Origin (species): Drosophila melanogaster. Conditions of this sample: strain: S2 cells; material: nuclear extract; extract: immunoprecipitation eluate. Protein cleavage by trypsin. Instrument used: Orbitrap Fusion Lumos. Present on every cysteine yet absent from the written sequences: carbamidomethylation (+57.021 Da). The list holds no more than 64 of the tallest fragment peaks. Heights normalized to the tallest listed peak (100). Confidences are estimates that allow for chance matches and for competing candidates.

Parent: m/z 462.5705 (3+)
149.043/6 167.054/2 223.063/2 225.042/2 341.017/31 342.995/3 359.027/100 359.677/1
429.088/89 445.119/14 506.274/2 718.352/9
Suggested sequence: FNGVHIPDSPFR
Assignment confidence: 0.60
Precursor neutral mass: 1384.690 Da
Peaks accounted for: 359.677 -> y6++, 506.274 -> y4, 718.352 -> y6